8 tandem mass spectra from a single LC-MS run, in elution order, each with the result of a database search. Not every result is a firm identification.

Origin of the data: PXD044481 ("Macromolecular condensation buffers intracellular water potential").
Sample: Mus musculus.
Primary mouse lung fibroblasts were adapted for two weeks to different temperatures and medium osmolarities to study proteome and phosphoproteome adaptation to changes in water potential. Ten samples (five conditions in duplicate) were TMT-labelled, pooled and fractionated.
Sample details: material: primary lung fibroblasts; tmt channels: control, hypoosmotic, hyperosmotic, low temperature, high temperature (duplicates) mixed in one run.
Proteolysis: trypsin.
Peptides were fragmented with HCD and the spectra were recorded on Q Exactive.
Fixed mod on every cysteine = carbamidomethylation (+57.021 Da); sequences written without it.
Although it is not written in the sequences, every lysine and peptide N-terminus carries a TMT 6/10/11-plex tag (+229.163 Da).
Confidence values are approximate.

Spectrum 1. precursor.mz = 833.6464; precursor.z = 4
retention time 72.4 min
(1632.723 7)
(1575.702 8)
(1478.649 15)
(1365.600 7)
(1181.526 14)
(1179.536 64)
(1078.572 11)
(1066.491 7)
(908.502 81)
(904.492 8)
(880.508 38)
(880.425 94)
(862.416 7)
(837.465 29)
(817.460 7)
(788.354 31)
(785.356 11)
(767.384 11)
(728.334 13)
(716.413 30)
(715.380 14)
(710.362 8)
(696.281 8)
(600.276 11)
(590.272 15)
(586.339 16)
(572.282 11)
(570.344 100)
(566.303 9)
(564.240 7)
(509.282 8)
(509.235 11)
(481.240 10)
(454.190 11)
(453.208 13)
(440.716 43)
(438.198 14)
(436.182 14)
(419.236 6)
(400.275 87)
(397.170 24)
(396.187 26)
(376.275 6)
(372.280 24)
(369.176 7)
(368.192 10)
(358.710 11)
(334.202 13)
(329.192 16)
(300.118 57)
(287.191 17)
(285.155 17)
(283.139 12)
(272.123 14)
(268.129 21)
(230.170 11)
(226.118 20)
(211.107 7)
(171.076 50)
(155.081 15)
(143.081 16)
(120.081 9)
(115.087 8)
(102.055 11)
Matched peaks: imm. E 102.055, imm. F 120.081, tag ion 230.170, internal-P(+15.99)GP 268.129, internal-GPQ 283.139, b1 287.191, internal-P(+15.99)GE 300.118, y3 329.192, a2 372.280, internal-P(+15.99)GPQ 396.187, internal-PP(+15.99)GE 397.170, b2 400.275, internal-P(+15.99)GPP(+15.99)G 438.198, internal-P(+15.99)GPQG 453.208, internal-P(+15.99)GPP(+15.99)GA 509.235, y5-CH4SO 509.282, y6-CH4SO 566.303, b4 570.344, internal-P(+15.99)GPQGF 600.276, b7 837.465, y10-CH4SO 880.425, a8 880.508, b8 908.502, y12-CH4SO 1066.491, b10 1078.572, y13-CH4SO 1179.536, y15-CH4SO 1365.600, y16-CH4SO 1478.649, y17-CH4SO 1575.702, y18-CH4SO 1632.723
Possible sequences:
- GLP(+15.99)GPP(+15.99)GAP(+15.99)GPQGFQGPP(+15.99)GEP(+15.99)GEP(+15.99)GGSGPM(+15.99)GPR, 25%

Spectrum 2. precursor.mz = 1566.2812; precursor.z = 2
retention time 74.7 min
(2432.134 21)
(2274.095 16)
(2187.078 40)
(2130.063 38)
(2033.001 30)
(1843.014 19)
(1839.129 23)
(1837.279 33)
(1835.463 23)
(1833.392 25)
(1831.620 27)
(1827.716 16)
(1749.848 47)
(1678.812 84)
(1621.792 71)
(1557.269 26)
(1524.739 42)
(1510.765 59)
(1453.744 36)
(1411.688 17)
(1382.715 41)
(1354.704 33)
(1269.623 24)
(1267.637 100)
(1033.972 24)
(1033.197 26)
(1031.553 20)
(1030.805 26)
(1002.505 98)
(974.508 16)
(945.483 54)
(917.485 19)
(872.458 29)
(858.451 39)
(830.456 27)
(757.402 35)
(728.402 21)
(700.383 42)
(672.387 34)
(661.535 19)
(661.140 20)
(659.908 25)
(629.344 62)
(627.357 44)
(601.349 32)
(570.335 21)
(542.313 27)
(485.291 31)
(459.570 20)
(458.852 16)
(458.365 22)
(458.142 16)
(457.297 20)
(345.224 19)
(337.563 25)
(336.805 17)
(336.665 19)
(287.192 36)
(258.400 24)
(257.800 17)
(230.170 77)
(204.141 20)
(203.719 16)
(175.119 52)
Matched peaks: y1 175.119, tag ion 230.170, b1 287.192, y3 345.224, a3 457.297, b3 485.291, b4 542.313, y5 570.335, a5 601.349, y6 627.357, b5 629.344, a6 672.387, b6 700.383, y7 728.402, b7 757.402, a8 830.456, b8 858.451, y9 872.458, a9 917.485, b9 945.483, a10 974.508, b10 1002.505, y13 1267.637, b13 1269.623, b14 1382.715, y15 1411.688, b15 1453.744, b16 1510.765, y16 1524.739, precursor-H2O 2+ 1557.269, y17 1621.792, y18 1678.812, y19 1749.848, y22 2033.001, y23 2130.063, y24 2187.078, y25 2274.095
Possible sequences:
- GPTGSAGTSGPP(+15.99)GLAGPP(+15.99)GSP(+15.99)GPQGSTGPQGIR, 65%

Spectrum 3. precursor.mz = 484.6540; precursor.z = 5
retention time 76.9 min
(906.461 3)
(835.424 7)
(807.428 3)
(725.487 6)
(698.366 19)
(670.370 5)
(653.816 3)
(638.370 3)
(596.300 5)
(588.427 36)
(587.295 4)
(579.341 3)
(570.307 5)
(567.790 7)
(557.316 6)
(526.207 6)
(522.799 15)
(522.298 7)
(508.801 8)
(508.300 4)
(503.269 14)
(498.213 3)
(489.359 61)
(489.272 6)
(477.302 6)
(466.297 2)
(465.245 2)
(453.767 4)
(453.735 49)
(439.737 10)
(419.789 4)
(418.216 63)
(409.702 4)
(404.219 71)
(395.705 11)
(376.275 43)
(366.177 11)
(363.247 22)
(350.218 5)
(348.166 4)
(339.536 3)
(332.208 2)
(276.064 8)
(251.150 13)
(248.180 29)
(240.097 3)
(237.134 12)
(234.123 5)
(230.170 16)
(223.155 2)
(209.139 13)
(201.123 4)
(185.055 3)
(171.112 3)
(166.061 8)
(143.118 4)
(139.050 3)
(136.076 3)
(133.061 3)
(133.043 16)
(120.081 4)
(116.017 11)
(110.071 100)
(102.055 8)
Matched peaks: imm. E 102.055, imm. H 110.071, imm. C(cam) 133.043, internal-AV-CO 143.118, internal-AV 171.112, internal-HV-CO 209.139, internal-IH-CO 223.155, tag ion 230.170, internal-HV 237.134, internal-IH 251.150, internal-DC 276.064, internal-IHV 350.218, y4 2+ 363.247, internal-DIH 366.177, y1 376.275, b5-NH3 2+ 409.702, b5 2+ 418.216, y5 2+ 419.789, b6 2+ 453.735, internal-DIHV 465.245, y6 2+ 477.302, y2 489.359, b7 2+ 503.269, internal-CDIH 526.207, y7 2+ 557.316, b8 2+ 567.790, b3 570.307, b9-H2O 2+ 587.295, y3 588.427, b9 2+ 596.300, b10 2+ 653.816, a4 670.370, b4 698.366, y4 725.487, a5 807.428, b5 835.424, b6 906.461
Possible sequences:
- Q(-17.03)QTQHAVEGDCDIHVLK, 30%
- QQ(-17.03)TQHAVEGDCDIHVLK, 30%
- QQTQ(-17.03)HAVEGDCDIHVLK, 10%

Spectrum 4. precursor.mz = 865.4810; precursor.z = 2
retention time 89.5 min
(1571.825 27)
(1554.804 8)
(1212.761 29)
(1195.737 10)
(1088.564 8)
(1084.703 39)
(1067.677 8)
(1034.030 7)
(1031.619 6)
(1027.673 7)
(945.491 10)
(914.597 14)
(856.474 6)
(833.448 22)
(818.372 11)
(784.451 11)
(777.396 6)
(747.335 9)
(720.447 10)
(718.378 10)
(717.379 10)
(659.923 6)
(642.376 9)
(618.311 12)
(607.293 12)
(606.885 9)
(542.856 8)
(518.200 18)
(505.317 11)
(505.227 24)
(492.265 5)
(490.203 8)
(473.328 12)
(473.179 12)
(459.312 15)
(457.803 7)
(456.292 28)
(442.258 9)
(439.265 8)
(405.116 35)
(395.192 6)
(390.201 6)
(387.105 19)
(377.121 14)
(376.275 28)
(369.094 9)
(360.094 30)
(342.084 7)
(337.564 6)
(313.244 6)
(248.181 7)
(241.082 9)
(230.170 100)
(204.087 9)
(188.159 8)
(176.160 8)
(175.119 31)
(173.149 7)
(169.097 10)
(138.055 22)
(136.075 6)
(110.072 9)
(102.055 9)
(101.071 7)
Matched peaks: imm. E 102.055, imm. H 110.072, tag ion 230.170, y1 376.275, b1 390.201, b2 505.227, y2 505.317, b3 618.311, y3 642.376, b4 717.379, b4 iso1 718.378, y5 784.451, b6 945.491
Possible sequences:
- CDLVLDAAHEK as its M+1 isotope, 90%

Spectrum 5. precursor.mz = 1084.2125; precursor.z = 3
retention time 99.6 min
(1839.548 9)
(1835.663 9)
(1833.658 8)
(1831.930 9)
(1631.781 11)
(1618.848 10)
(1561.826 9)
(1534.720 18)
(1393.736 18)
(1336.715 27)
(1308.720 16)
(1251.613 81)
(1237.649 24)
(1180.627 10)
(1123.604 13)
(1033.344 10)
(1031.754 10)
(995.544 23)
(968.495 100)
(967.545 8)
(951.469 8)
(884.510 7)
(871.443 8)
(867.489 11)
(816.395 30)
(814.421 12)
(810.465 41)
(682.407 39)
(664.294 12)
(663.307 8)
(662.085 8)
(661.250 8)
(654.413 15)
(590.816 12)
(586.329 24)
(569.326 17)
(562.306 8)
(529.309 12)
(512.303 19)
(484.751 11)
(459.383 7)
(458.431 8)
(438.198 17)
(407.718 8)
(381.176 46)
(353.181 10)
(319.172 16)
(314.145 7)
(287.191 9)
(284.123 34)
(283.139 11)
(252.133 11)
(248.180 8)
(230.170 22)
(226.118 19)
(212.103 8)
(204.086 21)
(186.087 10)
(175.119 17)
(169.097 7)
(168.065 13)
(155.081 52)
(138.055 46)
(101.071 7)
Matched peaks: imm. Q 101.071, internal-GP 155.081, internal-PA 169.097, y1 175.119, internal-QG 186.087, internal-PQ 226.118, tag ion 230.170, internal-GPP 252.133, internal-PQG 283.139, internal-PGE 284.123, b1 287.191, internal-QGQ 314.145, y3 319.172, internal-PPGE 381.176, y8 2+ 407.718, internal-PGEPG 438.198, y10 2+ 484.751, b3 512.303, y5 529.309, b4 569.326, y6 586.329, a5 654.413, b5 682.407, b6 810.465, y8 814.421, y17 2+ 816.395, b7 867.489, y9 871.443, y10-NH3 951.469, a8 967.545, y10 968.495, b8 995.544, b9 1123.604, b10 1180.627, b11 1237.649, y13 1251.613, a12 1308.720, b12 1336.715, b13 1393.736, y16 1534.720, b15 1561.826, b16 1618.848, y17 1631.781
Possible sequences:
- GPQGLQGQQGGVGPAGPPGEPGEPGPMGPIGSR as its M+1 isotope, 99%

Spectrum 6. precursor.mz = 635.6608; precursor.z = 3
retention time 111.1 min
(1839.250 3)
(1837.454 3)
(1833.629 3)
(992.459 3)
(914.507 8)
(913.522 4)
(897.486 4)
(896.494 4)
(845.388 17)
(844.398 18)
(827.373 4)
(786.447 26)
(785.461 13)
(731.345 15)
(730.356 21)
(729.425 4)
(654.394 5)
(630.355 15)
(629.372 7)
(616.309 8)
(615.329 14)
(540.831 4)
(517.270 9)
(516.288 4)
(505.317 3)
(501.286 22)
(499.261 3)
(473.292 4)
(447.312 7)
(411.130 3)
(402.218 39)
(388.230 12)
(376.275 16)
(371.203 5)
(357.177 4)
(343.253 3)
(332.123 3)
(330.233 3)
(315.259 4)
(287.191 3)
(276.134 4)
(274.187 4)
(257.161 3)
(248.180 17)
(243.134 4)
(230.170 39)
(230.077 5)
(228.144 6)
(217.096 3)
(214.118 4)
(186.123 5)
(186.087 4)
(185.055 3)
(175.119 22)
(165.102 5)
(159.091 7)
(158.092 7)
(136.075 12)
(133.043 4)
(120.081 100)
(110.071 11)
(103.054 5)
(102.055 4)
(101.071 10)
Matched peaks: imm. Q 101.071, imm. F 120.081, y1-NH3 158.092, y1 175.119, internal-QG 186.087, internal-VN-CO 186.123, internal-VN 214.118, internal-ND 230.077, tag ion 230.170, internal-LQ(+0.98) 243.134, y2-NH3 257.161, y2 274.187, internal-FQ 276.134, b1 287.191, internal-LQ(+0.98)N 357.177, y3-NH3 371.203, y3 388.230, b2 402.218, a3 473.292, y4-H2O 499.261, b3 501.286, y4 517.270, b4 615.329, y5 630.355, y6 729.425, b5 730.356, y7 786.447, b6-NH3 827.373, b6 844.398, y8-NH3 897.486, y8 914.507
Possible sequences:
- GDVNDNFQGVLQ(+0.98)NVR, 95%

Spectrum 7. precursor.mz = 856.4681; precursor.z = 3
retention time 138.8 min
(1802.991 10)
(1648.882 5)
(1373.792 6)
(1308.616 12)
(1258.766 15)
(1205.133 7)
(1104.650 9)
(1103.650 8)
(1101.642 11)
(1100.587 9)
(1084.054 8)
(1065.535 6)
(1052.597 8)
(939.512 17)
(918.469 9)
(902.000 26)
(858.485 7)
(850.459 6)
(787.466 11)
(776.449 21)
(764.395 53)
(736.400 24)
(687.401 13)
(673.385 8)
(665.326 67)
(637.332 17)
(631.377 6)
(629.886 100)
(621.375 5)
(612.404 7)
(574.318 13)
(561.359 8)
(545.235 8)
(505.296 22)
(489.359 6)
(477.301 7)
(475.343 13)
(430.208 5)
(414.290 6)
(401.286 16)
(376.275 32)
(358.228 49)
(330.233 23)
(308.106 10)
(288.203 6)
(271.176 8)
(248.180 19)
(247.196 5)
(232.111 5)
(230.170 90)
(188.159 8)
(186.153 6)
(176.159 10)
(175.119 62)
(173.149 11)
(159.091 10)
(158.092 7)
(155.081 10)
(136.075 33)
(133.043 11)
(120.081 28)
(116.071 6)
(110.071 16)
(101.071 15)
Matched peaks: imm. Q 101.071, imm. F 120.081, imm. C(cam) 133.043, internal-PG 155.081, y1-NH3 158.092, y1 175.119, tag ion 230.170, y2-NH3 271.176, y2 288.203, internal-FC 308.106, a1 330.233, b1 358.228, y3 401.286, internal-PGFQ 430.208, a2 477.301, b2 505.296, internal-PGFQN(+0.98) 545.235, y9-NH3 2+ 621.375, y9 2+ 629.886, y5 631.377, a3 637.332, b3 665.326, y10 2+ 687.401, a4 736.400, b4 764.395, y7 787.466, precursor-NH3 3+ 850.459, y14 2+ 902.000, b6 918.469, b7 1065.535, y9 1258.766, b9 1308.616, y10 1373.792, y14 1802.991
Possible sequences:
- QFCVPGFQN(+0.98)NKGVTEILR as its M+1 isotope, 90%

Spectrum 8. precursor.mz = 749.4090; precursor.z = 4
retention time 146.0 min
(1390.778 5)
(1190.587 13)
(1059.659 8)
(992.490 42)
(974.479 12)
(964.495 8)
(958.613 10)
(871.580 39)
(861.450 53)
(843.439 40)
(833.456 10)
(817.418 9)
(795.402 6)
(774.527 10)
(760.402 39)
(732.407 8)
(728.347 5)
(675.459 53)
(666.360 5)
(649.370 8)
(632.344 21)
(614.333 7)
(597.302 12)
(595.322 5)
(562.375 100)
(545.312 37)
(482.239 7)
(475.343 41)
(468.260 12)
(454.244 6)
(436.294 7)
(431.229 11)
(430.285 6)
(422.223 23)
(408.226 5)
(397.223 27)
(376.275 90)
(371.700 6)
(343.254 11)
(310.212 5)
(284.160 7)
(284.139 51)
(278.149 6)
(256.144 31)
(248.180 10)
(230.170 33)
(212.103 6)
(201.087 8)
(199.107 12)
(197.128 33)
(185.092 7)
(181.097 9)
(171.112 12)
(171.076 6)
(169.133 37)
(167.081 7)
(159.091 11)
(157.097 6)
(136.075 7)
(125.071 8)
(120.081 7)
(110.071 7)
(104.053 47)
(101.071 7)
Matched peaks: imm. Q 101.071, imm. M 104.053, internal-SP-CO 157.097, imm. W 159.091, internal-SP-H2O 167.081, internal-PV-CO 169.133, internal-PT-CO 171.112, internal-PT-H2O 181.097, internal-SP 185.092, internal-PV 197.128, internal-PT 199.107, internal-AE 201.087, tag ion 230.170, internal-SPV 284.160, internal-PVI 310.212, b1 343.254, y1 376.275, b2 430.285, y6 2+ 436.294, y2 475.343, b3 545.312, y3 562.375, b4-H2O 614.333, b4 632.344, y4 675.459, a5 732.407, b5 760.402, y5 774.527, a6 833.456, b6-H2O 843.439, b6 861.450, y6 871.580, y7 958.613, a7 964.495, b7-H2O 974.479, b7 992.490, y8 1059.659, b9 1190.587, y11 1390.778
Possible sequences:
- LSDSQTMPTP(+15.99)WLAEMTSPVISVK as its M+2 isotope, 40%
- LSDSQTMPTPWLAEM(+15.99)TSPVISVK as its M+2 isotope, 35%
- LSDSQTMPTPW(+15.99)LAEMTSPVISVK as its M+2 isotope, 15%